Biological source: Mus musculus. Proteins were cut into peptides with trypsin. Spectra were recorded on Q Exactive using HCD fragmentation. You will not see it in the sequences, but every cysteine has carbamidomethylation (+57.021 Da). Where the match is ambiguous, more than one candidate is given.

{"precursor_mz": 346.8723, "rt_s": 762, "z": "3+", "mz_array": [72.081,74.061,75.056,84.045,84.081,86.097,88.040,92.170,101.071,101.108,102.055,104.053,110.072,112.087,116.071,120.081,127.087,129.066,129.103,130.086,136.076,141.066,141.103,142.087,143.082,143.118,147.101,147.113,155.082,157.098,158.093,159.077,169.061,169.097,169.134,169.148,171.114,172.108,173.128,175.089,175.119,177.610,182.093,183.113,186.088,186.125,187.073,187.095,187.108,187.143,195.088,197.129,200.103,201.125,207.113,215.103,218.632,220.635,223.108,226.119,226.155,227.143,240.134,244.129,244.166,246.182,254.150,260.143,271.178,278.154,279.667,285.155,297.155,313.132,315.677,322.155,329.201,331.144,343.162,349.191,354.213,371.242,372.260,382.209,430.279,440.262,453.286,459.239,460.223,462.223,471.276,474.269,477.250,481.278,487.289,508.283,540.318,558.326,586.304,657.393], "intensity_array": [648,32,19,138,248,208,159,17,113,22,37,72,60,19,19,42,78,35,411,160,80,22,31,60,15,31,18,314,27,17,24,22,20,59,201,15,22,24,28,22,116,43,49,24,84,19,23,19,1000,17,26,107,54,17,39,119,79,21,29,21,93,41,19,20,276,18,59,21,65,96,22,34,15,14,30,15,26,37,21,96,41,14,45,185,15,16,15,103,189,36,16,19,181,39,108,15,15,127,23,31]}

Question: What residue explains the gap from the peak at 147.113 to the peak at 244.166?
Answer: The gap comes to 97.053. The residue that fits is proline (P), residue mass 97.053.

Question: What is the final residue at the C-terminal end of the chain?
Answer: K, lysine.

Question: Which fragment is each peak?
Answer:
| m/z | ion |
|---|---|
| 72.081 | imm(V) |
| 74.061 | y1^2 |
| 84.045 | imm(Q-NH3) |
| 84.081 | imm(K-NH3) |
| 88.040 | imm(D) |
| 101.071 | imm(Q) |
| 101.108 | imm(K) |
| 129.103 | y1-H2O |
| 130.086 | y1-NH3 |
| 147.113 | y1 |
| 169.134 | a2 |
| 197.129 | b2 |
| 226.155 | a3 |
| 227.143 | y2-NH3 |
| 244.166 | y2 |
| 254.150 | b3 |
| 279.667 | y5^2 |
| 285.155 | internal-VGQ |
| 329.201 | y6^2 |
| 354.213 | a4 |
| 372.260 | y3 |
| 382.209 | b4 |
| 453.286 | a5 |
| 471.276 | y9^2 |
| 481.278 | b5 |
| 487.289 | y4 |
| 540.318 | y5-H2O |
| 558.326 | y5 |
| 657.393 | y6 |

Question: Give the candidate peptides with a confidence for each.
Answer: PVGQVADKPK (confidence 0.99)